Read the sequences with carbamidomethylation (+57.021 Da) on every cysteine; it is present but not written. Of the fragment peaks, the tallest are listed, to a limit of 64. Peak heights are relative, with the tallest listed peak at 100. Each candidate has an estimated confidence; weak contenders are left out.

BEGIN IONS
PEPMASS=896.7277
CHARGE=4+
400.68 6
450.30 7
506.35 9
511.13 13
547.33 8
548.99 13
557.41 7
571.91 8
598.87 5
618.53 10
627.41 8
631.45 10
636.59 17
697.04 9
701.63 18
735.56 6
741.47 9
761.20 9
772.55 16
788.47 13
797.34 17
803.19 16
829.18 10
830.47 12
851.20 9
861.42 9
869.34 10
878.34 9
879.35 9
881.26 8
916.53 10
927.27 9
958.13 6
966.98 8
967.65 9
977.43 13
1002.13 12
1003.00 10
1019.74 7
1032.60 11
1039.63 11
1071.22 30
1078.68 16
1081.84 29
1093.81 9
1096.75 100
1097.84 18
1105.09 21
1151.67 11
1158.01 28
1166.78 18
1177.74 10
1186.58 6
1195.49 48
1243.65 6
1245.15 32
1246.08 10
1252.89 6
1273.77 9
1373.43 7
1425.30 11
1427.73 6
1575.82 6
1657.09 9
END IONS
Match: LNVTAVYTIEQVKEITEAVTEGVPTYVSVFAGR
Confidence: 90%
Modifications: none
Theoretical neutral mass: 3582.8821 Da
Precursor error: -0.1 ppm
Share of listed intensity explained: 42%
Bonds covered: 8 of 32
Species: Staphylococcus aureus
Residues the ladder does not order: L1-E17, V19-E21, P24-Y26, S28-V29, F30-R33
Assignments:
450.30: y4
548.99: y10 2+
618.53: y6-H2O
636.59: y6
735.56: y7
966.98: b17 2+
1002.13: b18 2+
1078.68: y10-H2O
1096.75: y10
1097.84: y10 13C
1158.01: y32 3+ or b21-H2O 2+
1166.78: b21 2+
1177.74: y11-H2O
1195.49: b22 2+
1245.15: b23 2+
1252.89: y12
1425.30: b26 2+

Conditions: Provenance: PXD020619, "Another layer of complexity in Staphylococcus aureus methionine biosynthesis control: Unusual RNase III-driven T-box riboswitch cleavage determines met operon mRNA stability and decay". The sample was sourced from Staphylococcus aureus subsp. aureus str. Newman. Experimental condition: strain: Newman; material: cells; medium: chemically defined medium without methionine; treatment: methionine addition after methionine deprivation; dose: 10 mM methionine. Proteins were proteolysed with trypsin. Fragment m/z values are accurate only to about 0.5.